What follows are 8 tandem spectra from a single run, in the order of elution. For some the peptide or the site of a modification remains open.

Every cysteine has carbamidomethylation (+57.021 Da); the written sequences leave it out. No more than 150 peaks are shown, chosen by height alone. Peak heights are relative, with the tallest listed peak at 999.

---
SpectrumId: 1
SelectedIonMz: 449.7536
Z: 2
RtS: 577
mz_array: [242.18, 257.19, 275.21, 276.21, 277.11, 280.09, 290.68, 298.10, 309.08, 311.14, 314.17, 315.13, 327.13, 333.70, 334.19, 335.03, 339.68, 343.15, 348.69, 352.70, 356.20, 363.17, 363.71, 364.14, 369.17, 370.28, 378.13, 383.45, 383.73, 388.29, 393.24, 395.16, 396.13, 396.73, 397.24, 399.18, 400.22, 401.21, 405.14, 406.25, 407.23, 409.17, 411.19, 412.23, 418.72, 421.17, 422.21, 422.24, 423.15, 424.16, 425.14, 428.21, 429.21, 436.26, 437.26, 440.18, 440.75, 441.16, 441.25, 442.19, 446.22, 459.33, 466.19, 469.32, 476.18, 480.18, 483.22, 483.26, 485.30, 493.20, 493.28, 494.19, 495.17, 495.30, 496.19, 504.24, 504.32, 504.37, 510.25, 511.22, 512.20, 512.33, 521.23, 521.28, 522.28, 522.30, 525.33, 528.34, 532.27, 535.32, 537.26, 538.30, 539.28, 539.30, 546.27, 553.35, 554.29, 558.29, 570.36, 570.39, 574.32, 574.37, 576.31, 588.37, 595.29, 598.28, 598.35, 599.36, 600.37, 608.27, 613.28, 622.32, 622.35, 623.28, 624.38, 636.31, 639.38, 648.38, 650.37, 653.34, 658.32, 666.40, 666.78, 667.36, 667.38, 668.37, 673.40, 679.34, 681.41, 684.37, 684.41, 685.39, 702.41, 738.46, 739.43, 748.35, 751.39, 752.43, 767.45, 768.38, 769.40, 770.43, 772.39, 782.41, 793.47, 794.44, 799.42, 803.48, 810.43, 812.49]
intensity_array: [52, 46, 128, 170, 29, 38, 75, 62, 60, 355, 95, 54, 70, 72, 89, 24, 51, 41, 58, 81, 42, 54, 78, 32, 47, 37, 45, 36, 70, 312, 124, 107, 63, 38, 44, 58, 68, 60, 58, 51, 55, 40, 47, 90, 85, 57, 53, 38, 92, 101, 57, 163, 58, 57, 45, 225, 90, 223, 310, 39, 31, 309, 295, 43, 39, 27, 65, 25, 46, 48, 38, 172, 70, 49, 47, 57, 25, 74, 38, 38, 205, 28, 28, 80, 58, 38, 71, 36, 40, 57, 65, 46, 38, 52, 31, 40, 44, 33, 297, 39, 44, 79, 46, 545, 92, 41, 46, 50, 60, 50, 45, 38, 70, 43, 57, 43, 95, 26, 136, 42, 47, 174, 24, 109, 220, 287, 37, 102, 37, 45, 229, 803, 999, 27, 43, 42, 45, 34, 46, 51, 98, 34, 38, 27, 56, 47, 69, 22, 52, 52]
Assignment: D[Dehydrated]VNEALKK
Est. probability: 85%
Calculated mass: 897.4920 Da
Peak identities: 275.21 -> y2 | 388.29 -> y3 | 459.33 -> y4 | 588.37 -> y5 | 702.41 -> y6 | 311.14 -> b3 | 440.18 -> b4 | 511.22 -> b5 | 370.28 -> y3-18 | 570.36 -> y5-18 | 684.41 -> y6-18 | 685.39 -> y6-17 | 423.15 -> b4-17 | 493.20 -> b5-18 | 494.19 -> b5-17 | 440.75 -> parent-18(2+) | 441.25 -> parent-17(2+) | 314.17 -> int. EAL | 315.13 -> int. NEA | 428.21 -> int. NEAL

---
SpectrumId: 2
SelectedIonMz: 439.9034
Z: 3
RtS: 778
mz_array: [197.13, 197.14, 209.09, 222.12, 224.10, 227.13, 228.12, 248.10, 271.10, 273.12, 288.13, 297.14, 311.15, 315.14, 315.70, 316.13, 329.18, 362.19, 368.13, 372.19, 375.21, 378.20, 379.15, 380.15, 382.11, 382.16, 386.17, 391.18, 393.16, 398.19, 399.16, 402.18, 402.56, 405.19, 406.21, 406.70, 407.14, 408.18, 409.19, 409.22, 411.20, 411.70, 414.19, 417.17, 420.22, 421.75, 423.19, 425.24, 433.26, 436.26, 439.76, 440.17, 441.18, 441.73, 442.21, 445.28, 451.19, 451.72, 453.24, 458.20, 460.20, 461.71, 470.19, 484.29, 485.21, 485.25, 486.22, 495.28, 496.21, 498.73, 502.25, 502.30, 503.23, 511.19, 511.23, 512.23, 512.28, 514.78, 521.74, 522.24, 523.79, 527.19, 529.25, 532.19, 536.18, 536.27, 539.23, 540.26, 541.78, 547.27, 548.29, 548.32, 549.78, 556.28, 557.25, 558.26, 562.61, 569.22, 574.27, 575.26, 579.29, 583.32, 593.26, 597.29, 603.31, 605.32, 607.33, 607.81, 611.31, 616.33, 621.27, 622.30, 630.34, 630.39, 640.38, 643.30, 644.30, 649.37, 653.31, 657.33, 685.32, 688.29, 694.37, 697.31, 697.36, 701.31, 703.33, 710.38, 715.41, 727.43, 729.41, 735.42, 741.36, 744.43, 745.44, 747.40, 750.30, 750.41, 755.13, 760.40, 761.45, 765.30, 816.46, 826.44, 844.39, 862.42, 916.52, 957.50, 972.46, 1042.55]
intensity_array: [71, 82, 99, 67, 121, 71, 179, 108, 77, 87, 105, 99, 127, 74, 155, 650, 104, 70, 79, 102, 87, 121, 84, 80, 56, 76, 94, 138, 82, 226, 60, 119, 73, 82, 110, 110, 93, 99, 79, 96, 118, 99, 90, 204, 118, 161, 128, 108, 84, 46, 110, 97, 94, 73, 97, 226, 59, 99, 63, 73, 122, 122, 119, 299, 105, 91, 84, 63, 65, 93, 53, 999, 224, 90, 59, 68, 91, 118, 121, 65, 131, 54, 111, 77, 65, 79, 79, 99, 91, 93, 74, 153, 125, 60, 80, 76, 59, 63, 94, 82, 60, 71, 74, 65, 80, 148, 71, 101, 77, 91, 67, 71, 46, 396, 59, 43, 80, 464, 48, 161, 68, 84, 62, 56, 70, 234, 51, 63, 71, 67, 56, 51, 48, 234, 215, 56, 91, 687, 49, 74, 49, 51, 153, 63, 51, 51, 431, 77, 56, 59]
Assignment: NT[Dehydrated]GFTANKGGQIK
Est. probability: 75%
Other contenders: NTGFT[Dehydrated]ANKGGQIK (5%)
Peak identities for the leading candidate: 445.28 -> y4 | 502.30 -> y5 | 630.39 -> y6 | 315.70 -> y6(2+) | 744.43 -> y7 | 916.52 -> y9 | 402.18 -> b4 | 503.23 -> b5 | 574.27 -> b6 | 523.79 -> y10-17(2+) | 485.21 -> b5-18 | 288.13 -> int. T[Dehydrated]GF | 745.44 -> y7+i

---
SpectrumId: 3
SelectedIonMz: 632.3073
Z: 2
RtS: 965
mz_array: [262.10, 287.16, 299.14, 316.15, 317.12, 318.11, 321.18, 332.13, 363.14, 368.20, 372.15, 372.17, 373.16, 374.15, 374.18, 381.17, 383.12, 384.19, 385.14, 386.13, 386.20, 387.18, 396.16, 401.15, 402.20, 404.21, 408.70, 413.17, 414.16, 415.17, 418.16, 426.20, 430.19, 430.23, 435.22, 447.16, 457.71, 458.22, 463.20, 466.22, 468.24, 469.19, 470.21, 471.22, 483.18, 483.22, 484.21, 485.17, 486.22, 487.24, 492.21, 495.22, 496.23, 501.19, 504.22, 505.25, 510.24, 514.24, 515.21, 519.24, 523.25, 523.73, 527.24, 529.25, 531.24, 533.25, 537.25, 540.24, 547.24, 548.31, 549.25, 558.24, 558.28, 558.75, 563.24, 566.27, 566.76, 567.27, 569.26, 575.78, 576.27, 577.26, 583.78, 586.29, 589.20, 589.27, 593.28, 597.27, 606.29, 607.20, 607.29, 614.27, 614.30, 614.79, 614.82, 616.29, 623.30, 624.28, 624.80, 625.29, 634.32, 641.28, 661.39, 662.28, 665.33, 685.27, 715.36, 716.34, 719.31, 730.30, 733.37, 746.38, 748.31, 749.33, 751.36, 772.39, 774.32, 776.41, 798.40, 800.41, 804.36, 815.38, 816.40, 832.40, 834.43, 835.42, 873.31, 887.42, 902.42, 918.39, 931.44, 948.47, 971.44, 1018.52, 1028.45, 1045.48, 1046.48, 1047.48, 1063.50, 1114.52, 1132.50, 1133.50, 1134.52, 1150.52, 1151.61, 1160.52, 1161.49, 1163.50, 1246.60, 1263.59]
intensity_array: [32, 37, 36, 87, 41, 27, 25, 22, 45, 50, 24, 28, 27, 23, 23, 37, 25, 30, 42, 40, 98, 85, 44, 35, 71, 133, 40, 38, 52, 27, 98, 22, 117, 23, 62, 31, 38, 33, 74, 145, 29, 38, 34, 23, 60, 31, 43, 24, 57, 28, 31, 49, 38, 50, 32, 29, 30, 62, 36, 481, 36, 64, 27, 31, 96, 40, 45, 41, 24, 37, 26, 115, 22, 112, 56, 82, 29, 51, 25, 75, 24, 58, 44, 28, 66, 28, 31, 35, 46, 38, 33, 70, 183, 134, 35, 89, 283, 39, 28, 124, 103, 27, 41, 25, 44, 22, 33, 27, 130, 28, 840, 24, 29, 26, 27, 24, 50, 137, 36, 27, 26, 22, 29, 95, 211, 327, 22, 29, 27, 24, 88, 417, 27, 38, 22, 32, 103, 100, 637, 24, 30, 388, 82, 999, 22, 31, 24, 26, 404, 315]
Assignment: ISDNTTLDQEK
Est. probability: 99%
Calculated mass: 1262.5990 Da
Peak identities: 404.21 -> y3 | 519.24 -> y4 | 733.37 -> y6 | 834.43 -> y7 | 948.47 -> y8 | 1063.50 -> y9 | 1150.52 -> y10 | 316.15 -> b3 | 430.19 -> b4 | 531.24 -> b5 | 386.20 -> y3-18 | 387.18 -> y3-17 | 715.36 -> y6-18 | 716.34 -> y6-17 | 816.40 -> y7-18 | 408.70 -> y7-18(2+) | 931.44 -> y8-17 | 466.22 -> y8-17(2+) | 1045.48 -> y9-18 | 1046.48 -> y9-17 | 523.25 -> y9-18(2+) | 523.73 -> y9-17(2+) | 1132.50 -> y10-18 | 1133.50 -> y10-17 | 413.17 -> b4-17 | 971.44 -> b9-17 | 402.20 -> a4 | 623.30 -> parent-18(2+) | 418.16 -> int. SDNT | 430.23 -> int. NTTL | 1047.48 -> y9-17+i

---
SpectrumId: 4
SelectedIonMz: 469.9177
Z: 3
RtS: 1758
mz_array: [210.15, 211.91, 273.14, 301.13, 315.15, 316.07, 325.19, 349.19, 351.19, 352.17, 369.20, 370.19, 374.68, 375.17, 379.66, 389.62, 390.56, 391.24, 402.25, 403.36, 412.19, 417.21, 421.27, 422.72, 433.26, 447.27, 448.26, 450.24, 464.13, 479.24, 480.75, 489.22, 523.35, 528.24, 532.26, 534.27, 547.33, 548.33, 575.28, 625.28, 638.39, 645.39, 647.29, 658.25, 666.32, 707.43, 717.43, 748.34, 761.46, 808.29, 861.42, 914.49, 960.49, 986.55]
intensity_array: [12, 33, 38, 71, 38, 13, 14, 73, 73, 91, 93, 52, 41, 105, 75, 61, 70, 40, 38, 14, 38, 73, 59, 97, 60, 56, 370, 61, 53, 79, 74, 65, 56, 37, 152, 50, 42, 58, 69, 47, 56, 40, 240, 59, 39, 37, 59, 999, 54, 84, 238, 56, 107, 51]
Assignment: GYKVVLTDYHGR
Est. probability: 99%
Calculated mass: 1406.7306 Da
Peak identities: 369.20 -> y3 | 532.26 -> y4 | 647.29 -> y5 | 748.34 -> y6 | 374.68 -> y6(2+) | 861.42 -> y7 | 960.49 -> y8 | 480.75 -> y8(2+) | 349.19 -> b3 | 448.26 -> b4 | 547.33 -> b5 | 761.46 -> b7 | 351.19 -> y3-18 | 352.17 -> y3-17 | 301.13 -> int. YH | 391.24 -> int. YKV

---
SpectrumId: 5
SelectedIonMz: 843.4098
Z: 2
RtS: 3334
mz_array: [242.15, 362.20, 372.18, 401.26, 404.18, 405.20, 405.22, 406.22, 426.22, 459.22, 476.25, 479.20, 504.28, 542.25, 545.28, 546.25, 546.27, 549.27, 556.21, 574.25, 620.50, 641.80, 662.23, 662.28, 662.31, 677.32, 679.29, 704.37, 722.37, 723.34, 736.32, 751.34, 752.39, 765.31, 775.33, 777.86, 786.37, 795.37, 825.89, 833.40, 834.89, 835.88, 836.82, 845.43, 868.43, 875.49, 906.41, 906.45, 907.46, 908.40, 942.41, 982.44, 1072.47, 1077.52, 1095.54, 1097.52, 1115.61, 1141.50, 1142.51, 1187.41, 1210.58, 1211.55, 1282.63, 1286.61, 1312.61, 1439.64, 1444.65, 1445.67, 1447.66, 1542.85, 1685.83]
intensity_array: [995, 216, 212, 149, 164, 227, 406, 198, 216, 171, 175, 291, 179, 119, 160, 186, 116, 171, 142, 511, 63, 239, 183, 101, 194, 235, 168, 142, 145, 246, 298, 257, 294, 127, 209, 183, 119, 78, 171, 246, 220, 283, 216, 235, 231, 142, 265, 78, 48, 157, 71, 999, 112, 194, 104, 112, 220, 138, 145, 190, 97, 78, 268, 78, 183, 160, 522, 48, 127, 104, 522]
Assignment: LQYADLN[Deamidated]DLNYNTK
Est. probability: 90%
Calculated mass: 1684.7944 Da
Peak identities: 362.20 -> y3 | 752.39 -> y6 | 982.44 -> y8 | 1095.54 -> y9 | 1210.58 -> y10 | 1444.65 -> y12 | 242.15 -> b2 | 405.22 -> b3 | 476.25 -> b4 | 704.37 -> b6 | 1077.52 -> y9-18 | 777.86 -> y13-18(2+) | 459.22 -> b4-17 | 574.25 -> b5-17 | 834.89 -> parent-17(2+)

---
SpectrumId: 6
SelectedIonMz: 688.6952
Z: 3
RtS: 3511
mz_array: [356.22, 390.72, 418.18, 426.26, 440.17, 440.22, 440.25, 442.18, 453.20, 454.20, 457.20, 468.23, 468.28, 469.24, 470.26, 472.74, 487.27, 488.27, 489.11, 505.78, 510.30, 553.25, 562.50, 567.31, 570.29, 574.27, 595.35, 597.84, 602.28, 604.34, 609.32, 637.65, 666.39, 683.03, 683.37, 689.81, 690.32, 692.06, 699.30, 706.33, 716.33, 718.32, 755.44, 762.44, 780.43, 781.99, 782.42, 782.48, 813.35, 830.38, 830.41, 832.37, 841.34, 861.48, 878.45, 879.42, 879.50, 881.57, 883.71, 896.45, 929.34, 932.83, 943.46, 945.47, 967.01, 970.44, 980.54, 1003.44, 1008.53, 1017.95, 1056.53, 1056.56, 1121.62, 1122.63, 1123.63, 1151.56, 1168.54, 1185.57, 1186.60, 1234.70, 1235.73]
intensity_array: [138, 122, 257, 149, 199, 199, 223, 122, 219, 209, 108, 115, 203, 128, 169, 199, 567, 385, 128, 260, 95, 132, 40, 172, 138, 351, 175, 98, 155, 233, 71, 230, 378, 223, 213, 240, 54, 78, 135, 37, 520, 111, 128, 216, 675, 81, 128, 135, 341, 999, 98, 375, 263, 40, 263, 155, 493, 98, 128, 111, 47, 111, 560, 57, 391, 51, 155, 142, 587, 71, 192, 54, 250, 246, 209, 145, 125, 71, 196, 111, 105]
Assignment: IIT[Dehydrated]TGPQSVELINNDPNTR
Est. probability: 30%
Other contenders: IITT[Dehydrated]GPQSVELINNDPNTR (30%); IITTGPQS[Dehydrated]VELINNDPNTR (20%)
Peak identities for the leading candidate: 487.27 -> y4 | 602.28 -> y5 | 716.33 -> y6 | 830.38 -> y7 | 943.46 -> y8 | 1056.53 -> y9 | 1185.57 -> y10 | 468.28 -> b5 | 780.43 -> b8 | 879.50 -> b9 | 1008.53 -> b10 | 1121.62 -> b11 | 1234.70 -> b12 | 699.30 -> y6-17 | 813.35 -> y7-17 | 1168.54 -> y10-17 | 967.01 -> y18-18(2+) | 861.48 -> b9-18 | 980.54 -> a10 | 683.03 -> parent-17(3+) | 356.22 -> int. ELI | 457.20 -> int. INND | 470.26 -> int. ELIN | 488.27 -> y4+i | 683.37 -> parent-17(3+)+i | 1122.63 -> b11+i | 1123.63 -> b11+2i

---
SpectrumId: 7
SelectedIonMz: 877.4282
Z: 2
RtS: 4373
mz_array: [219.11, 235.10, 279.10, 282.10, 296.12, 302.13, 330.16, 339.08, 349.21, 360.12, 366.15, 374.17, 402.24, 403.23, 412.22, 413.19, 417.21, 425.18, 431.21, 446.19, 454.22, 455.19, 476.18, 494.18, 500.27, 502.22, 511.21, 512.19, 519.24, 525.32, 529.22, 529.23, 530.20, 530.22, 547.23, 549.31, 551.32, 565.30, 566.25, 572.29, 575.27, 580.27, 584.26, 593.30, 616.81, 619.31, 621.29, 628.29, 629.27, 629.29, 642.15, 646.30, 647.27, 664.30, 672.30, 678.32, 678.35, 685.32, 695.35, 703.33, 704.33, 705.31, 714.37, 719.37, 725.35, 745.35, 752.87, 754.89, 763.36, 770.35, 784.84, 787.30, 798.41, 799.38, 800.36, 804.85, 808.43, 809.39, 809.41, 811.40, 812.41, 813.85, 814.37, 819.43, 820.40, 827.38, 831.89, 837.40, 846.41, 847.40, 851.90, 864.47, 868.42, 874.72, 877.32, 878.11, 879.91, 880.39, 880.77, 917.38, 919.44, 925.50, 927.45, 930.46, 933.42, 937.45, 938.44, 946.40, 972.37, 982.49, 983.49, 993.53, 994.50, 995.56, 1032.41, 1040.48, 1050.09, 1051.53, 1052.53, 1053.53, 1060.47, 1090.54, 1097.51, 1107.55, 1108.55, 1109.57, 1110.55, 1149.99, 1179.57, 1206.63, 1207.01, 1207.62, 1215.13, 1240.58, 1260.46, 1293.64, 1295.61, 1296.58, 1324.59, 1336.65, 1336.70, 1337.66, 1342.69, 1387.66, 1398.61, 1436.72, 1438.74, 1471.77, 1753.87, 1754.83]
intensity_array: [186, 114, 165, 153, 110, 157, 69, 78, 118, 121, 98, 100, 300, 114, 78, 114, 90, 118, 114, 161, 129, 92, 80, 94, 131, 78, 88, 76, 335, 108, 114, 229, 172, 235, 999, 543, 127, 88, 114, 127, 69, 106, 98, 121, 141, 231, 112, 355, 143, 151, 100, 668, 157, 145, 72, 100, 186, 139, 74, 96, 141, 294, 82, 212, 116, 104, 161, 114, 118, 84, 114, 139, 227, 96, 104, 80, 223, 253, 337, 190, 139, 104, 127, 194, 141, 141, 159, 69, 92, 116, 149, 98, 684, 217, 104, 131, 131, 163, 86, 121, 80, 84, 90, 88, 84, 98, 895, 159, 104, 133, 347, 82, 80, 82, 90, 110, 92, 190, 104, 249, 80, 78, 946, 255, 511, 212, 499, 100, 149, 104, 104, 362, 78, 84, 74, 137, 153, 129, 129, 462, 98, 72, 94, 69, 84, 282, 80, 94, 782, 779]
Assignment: TNTTEVGLEMQ[Deamidated]FLNR
Est. probability: 98%
Calculated mass: 1752.8353 Da
Peak identities: 402.24 -> y3 | 549.31 -> y4 | 678.35 -> y5 | 809.39 -> y6 | 938.44 -> y7 | 1051.53 -> y8 | 1108.55 -> y9 | 1207.62 -> y10 | 1336.65 -> y11 | 719.37 -> y12(2+) | 547.23 -> b5 | 646.30 -> b6 | 703.33 -> b7 | 1090.54 -> y9-18 | 529.23 -> b5-18 | 530.22 -> b5-17 | 628.29 -> b6-18 | 629.27 -> b6-17 | 685.32 -> b7-18 | 798.41 -> b8-18 | 799.38 -> b8-17 | 927.45 -> b9-18 | 519.24 -> a5 | 868.42 -> parent-18(2+) | 431.21 -> int. TTEV | 446.19 -> int. NTTE | 1052.53 -> y8+i | 1337.66 -> y11+i

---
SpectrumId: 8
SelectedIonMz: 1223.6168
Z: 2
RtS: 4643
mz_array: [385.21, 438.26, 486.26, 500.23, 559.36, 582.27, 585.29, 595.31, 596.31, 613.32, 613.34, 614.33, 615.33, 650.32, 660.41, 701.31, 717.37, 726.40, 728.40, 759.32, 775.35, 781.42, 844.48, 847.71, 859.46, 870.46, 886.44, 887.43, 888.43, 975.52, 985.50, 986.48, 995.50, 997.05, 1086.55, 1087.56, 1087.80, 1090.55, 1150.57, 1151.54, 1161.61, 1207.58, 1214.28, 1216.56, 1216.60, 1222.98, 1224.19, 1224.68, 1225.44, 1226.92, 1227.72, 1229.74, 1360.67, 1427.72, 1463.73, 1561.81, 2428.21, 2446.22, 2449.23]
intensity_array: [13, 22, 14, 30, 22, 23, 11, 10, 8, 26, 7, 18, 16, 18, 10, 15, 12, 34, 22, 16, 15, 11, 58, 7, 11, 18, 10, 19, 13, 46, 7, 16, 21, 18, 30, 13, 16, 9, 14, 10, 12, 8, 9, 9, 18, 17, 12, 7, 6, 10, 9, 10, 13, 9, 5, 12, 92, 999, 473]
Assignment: LIDN[Deamidated]GVLCVTEAANMPSTLDAIK
Est. probability: 85%
Calculated mass: 2445.2131 Da
Peak identities: 844.48 -> y8 | 975.52 -> y9 | 1360.67 -> y13 | 995.50 -> y19(2+) | 613.32 -> b6 | 726.40 -> b7 | 886.44 -> b8 | 985.50 -> b9 | 1086.55 -> b10 | 595.31 -> b6-18 | 2446.22 -> parent | 614.33 -> b6+i | 1087.56 -> b10+i

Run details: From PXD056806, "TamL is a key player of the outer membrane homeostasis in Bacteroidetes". Sample origin: Flavobacterium johnsoniae. The sample: medium: CYE medium. Digestion of the proteins employed trypsin. Instrument = timsTOF Pro.